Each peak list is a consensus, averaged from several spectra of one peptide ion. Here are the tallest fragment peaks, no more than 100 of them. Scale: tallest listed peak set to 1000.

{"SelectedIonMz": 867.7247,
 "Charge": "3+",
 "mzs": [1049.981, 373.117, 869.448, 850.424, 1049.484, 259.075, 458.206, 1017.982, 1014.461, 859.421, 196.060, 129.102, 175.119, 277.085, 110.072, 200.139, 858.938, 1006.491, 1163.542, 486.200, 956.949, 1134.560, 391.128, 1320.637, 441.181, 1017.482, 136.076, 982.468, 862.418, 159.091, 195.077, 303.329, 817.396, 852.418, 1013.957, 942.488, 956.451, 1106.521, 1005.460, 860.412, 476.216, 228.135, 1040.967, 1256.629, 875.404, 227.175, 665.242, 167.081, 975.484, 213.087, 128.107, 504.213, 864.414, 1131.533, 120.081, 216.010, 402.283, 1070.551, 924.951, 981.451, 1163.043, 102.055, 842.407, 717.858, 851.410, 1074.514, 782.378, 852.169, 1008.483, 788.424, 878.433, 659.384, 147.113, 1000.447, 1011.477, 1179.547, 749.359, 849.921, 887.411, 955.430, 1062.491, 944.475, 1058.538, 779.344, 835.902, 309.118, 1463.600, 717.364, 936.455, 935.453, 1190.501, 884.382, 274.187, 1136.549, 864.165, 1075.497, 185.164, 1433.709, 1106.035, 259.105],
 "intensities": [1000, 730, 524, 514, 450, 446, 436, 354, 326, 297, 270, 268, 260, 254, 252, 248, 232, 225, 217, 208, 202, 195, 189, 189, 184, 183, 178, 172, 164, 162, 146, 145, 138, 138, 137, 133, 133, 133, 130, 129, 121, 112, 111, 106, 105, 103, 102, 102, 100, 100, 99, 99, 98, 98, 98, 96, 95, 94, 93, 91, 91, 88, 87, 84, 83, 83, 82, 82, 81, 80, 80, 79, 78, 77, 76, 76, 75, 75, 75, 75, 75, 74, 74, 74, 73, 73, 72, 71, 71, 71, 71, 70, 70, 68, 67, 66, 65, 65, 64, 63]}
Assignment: EM[Oxidation]NIADYDAELWQAM[Oxidation]EQEKVR
Conf.: very strong
Modified residues: oxidation on M2 and oxidation on M15
Theoretical neutral mass: 2600.1523 Da
Protein match: Serine hydroxymethyltransferase (glyA, P0A825)
Protein's organism: Escherichia coli
Order not shown by the fragments: E1-M2, Y7-D8, A9-E10, Q17-E18
Annotation: y1 +R at 175.119; y2 +V at 274.187; y3 +K at 402.283; y5 +QE at 659.384; y6 +E at 788.424; y7 +M[Oxidation] at 935.453; y8 +A at 1006.491; y9 +Q at 1134.560; y10 +W at 1320.637; y11 +L at 1433.709; y11++ at 717.364; y13++ +AE at 817.396; y15++ +YD at 956.451; y16++ +D at 1013.957; y17++ +A at 1049.484; y18++ +I at 1106.035; y19++ +N at 1163.043; b2 +EM[Oxidation] at 277.085; b3 +N at 391.128; b4 +I at 504.213; y8-CH4SO at 942.488; y9-CH4SO at 1070.551; y10-CH4SO at 1256.629; y16-NH3++ at 1005.460; y17-CH4SO++ at 1017.482; y17-NH3++ at 1040.967; b2-CH4SO at 213.087; b2-H2O at 259.075; b3-H2O at 373.117; b4-H2O at 486.200; a1 at 102.055; a4 at 476.216; imm Y at 136.076; imm W at 159.091; y11++ isotope at 717.858; y7 isotope at 936.455; y15++ isotope at 956.949; y16++ isotope at 1014.461; y17-CH4SO++ isotope at 1017.982; y17++ isotope at 1049.981; y18++ isotope at 1106.521; y19++ isotope at 1163.542

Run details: Sample origin: Escherichia coli. Method used for fragmentation: HCD.